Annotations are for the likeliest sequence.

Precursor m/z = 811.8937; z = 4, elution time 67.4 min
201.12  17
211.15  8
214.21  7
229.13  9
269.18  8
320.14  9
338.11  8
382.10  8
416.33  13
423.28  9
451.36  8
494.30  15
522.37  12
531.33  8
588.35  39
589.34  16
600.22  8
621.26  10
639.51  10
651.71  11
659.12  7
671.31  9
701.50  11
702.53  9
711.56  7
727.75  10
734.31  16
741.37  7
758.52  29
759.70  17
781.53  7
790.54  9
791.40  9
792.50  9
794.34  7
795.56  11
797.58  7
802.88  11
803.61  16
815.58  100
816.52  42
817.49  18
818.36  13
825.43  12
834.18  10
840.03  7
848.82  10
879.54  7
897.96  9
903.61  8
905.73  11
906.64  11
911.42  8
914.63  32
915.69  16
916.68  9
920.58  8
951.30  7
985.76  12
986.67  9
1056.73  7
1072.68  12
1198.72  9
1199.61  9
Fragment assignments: 416.33 [y3 +QIR], 531.33 [y4 +D], 588.35 [y5 +G], 701.50 [y6 +L], 758.52 [y7 +G], 815.58 [y8 +G], 914.63 [y9 +V], 985.76 [y10 +A], 1072.68 [y11 +S], 229.13 [b2 +EV], 639.51 [b6], 848.82 [b15^2+], 905.73 [b16^2+ +N], 797.58 [y8-H2O], 211.15 [b2-H2O], 423.28 [b4-H2O], 522.37 [b5-H2O], 201.12 [a2], 589.34 [y5 isotope], 759.70 [y7 isotope], 816.52 [y8 isotope], 915.69 [y9 isotope], 986.67 [y10 isotope]
Matches:
1. EVDPVVYNMLHEDPGNISYSAVGGLGDQIR [0.99]
Modified residues: none
Calculated mass: 3243.5506 Da
Backbone bonds with an ion: 13 of 29
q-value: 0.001
Order not fixed by the main ion series: E1-V2, D3-V6, Y7-G15, I17-Y19, Q28-R30

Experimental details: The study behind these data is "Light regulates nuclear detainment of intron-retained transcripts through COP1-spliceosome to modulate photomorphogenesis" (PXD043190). Derived from Arabidopsis thaliana. Experimental condition: genotype: DCS4 overexpression (Flag tag); treatment: immunoprecipitation bait DCS4 (Flag tag). The digesting enzyme was trypsin. The measurements used Orbitrap Fusion as the mass spectrometer and HCD for fragmentation. Fragment tolerance: 0.5 m/z.